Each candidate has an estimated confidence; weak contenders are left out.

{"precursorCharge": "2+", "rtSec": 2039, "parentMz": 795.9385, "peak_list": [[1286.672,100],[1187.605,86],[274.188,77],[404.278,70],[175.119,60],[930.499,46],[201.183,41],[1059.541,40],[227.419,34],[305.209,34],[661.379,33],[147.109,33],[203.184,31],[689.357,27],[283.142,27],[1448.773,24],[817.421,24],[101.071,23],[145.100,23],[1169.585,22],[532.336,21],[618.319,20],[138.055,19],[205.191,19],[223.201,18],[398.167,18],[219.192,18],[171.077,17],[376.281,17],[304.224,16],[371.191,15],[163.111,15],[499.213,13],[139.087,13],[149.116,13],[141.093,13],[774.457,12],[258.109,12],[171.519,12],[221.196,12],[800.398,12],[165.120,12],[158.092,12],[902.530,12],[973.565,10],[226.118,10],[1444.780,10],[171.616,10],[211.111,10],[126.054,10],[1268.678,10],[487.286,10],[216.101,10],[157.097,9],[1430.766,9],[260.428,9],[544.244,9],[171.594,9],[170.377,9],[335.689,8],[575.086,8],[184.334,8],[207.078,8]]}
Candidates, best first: {"(+304.21)-VQELQASQEVR": "99%"}
Error: -3.5 ppm | Precursor neutral mass: 1589.862 Da | Stretches of unproven order: S7-E9
Labelled peaks: 1187.605 = y10, 274.188 = y2, 404.278 = b1, 175.119 = y1, 930.499 = y8, 1059.541 = y9, 661.379 = b3, 689.357 = y6, 817.421 = y7, 101.071 = Q immonium, 1169.585 = y10-H2O, 532.336 = b2, 618.319 = y5, 376.281 = a1, 371.191 = int. QEL, 774.457 = b4, 258.109 = int. QE, 800.398 = y7-NH3, 158.092 = y1-NH3, 902.530 = b5, 973.565 = b6

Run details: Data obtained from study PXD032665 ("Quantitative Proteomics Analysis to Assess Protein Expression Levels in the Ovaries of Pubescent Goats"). Taxon: Capra hircus. The proteins underwent trypsin digestion. Instrument: Q Exactive HF.